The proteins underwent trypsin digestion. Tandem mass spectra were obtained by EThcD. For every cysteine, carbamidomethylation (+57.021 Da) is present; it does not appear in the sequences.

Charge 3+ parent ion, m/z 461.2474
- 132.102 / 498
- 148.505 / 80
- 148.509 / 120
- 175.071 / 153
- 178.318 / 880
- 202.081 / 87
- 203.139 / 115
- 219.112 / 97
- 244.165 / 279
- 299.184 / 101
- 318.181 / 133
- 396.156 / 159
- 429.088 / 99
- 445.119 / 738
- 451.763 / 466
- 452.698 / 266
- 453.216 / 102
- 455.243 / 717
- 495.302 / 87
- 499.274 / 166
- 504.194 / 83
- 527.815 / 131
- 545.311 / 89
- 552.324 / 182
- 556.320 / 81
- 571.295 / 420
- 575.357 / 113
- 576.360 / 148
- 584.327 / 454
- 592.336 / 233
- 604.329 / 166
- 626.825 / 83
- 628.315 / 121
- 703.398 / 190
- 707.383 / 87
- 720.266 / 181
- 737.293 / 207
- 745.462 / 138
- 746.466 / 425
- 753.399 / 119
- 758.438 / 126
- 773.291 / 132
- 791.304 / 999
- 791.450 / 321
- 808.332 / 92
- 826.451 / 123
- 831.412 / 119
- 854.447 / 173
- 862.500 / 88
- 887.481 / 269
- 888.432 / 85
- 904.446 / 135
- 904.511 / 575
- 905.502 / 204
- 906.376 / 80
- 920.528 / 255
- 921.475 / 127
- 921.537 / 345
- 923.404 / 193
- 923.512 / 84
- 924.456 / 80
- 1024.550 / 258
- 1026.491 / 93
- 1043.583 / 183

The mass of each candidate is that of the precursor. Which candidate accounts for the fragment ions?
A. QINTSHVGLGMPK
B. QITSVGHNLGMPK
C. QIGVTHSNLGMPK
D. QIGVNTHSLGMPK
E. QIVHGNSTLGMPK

E. In terms of matched b, y, c and z ions, the counts are 6 for A, 5 for B, 5 for C, 5 for D and 11 for E.

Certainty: 99%
Annotation: {"244.165": "y2", "545.311": "y5", "904.446": "y9", "831.412": "z8", "888.432": "z9", "495.302": "c4", "552.324": "c5", "753.399": "c7", "854.447": "c8", "1024.550": "c10", "626.825": "c12²⁺", "455.243": "precursor-H2O³⁺"}